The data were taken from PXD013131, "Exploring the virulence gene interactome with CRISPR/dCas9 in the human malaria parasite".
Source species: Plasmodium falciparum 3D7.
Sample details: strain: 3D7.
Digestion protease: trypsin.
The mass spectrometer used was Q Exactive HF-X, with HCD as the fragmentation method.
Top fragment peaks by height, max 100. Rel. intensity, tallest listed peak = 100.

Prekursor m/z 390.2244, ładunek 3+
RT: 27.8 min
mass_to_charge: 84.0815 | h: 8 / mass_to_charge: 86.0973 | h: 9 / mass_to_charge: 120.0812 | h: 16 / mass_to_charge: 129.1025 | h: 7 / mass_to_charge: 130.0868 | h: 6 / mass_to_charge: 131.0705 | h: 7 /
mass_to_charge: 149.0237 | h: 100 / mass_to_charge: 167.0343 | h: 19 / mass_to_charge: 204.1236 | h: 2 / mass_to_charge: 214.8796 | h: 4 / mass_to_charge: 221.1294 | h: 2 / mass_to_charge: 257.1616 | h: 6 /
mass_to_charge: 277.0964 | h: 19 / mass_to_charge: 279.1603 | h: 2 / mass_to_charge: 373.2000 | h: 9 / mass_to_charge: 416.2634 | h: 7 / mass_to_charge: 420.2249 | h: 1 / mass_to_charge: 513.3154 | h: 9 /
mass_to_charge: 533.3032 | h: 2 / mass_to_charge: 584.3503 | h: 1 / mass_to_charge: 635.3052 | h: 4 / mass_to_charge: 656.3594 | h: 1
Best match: KAHFTAPAGLR - strong
Theoretical neutral mass: 1167.6513 Da; Explained intensity: 23%; Backbone bonds with an ion: 3 of 10; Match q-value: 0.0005; Protein match: 60S ribosomal protein L26, putative (PF3D7_0312800, O77364); Measured neutral mass: 1167.651 Da; Order taken from the database: K1-T5, A8-R11
Identified fragments:
416.2634: y4+
513.3154: y5+
257.1616: y5++
584.3503: y6+
656.3594: b6+
84.0815: imm(K-NH3)
86.0973: imm(L/I)
120.0812: imm(F)